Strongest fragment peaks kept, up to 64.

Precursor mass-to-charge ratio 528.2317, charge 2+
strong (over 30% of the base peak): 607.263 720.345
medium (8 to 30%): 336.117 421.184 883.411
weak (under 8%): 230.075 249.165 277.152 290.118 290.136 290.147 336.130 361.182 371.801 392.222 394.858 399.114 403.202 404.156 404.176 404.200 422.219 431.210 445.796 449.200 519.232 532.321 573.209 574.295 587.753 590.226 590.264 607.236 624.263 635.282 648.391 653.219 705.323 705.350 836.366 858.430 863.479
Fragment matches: 290.147 (y2 +DR) | 421.184 (y3 +M) | 607.263 (y4 +W) | 720.345 (y5 +L) | 883.411 (y6 +Y) | 336.117 (b3 +GDY) | 449.200 (b4 +L) | 635.282 (b5 +W) | 404.156 (y3-17) | 519.232 (prec-18^2) | 277.152 (internal YL) | 431.210 (internal LWM)
Assignment: GDYLWMDR
Assignment confidence: confident, 99%
Formula: C47H66N12O14S
Calculated monoisotopic mass: 1054.4542 Da
Mass error: -5.1 ppm
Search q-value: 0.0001
From protein: TonB-dependent receptor (CCNA_00573, A0A0H3C423)
Protein positions: 264-271
Organism: Caulobacter vibrioides

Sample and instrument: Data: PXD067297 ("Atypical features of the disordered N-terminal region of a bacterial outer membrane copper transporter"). Taxon: Caulobacter vibrioides NA1000. Protease for the digest: trypsin. The measurements were made on timsTOF Pro.